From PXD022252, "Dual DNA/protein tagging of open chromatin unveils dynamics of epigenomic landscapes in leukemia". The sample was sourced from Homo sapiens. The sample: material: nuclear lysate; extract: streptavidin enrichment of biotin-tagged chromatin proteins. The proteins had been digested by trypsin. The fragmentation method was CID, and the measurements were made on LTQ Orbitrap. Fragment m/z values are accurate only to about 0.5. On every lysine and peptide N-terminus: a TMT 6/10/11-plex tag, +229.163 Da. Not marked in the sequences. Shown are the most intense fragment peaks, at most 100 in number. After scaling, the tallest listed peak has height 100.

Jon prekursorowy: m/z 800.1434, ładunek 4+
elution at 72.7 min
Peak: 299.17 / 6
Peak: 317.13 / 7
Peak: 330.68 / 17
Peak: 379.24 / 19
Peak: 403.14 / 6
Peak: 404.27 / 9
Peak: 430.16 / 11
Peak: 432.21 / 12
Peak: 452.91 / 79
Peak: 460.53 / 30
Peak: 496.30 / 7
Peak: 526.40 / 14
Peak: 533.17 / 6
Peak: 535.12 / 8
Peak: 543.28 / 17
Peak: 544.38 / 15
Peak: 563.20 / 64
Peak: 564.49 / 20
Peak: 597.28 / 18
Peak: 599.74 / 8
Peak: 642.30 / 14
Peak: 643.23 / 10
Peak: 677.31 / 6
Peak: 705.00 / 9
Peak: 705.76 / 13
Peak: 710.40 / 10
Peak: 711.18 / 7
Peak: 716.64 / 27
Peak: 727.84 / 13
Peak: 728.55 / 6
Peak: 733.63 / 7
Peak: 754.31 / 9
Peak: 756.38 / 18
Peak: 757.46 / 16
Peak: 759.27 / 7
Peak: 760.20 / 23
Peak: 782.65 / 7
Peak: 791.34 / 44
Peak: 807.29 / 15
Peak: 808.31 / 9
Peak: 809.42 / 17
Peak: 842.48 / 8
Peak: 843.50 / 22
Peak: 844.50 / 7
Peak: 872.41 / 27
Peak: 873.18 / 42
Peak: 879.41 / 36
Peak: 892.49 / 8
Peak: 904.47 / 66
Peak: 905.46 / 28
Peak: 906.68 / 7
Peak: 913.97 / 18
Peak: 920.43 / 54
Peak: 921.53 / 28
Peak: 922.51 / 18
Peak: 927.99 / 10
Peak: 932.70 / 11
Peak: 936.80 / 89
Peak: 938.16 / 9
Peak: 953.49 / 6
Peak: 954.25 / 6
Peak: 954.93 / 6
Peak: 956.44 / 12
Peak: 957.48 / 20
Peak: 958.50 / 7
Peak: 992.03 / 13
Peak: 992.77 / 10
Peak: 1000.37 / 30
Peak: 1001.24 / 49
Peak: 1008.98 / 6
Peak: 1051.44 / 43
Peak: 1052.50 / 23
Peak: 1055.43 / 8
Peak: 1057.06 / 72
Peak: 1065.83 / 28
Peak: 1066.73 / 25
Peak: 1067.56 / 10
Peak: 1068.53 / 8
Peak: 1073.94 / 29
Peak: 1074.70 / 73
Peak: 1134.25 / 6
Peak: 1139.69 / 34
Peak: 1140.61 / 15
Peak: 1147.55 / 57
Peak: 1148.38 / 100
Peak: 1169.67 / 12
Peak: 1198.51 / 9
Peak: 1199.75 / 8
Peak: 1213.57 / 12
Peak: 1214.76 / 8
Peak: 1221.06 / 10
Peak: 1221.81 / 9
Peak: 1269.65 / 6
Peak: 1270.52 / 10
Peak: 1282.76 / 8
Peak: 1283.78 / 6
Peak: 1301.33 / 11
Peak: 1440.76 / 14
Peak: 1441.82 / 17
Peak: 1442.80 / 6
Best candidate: AMMPPYMFQQYPR[Dimethyl]MTYPPLHGPMR - 80%
Interpreted peaks: 299.17 is y5^2, 403.14 is y3, 404.27 is a2 or y7^2, 432.21 is b2, 452.91 is y8^2, 563.20 is b3, 597.28 is y5, 599.74 is b8^2, 642.30 is b4-H2O, 710.40 is y6, 716.64 is y17^3, 791.34 is y13^2, 807.29 is y7, 808.31 is y7 M+1, 872.41 is y14^2, 879.41 is y21^3, 892.49 is a6, 904.47 is y8, 905.46 is y8 M+1, 920.43 is b6, 921.53 is b6 M+1, 936.80 is y15^2, 1000.37 is y16^2, 1051.44 is b7, 1052.50 is b7 M+1, 1057.06 is b15-H2O^2, 1067.56 is y9, 1068.53 is y9 M+1, 1073.94 is y17^2, 1139.69 is y18^2, 1147.55 is b16^2, 1198.51 is b8, 1221.06 is y19^2, 1269.65 is y20^2, 1301.33 is b19^2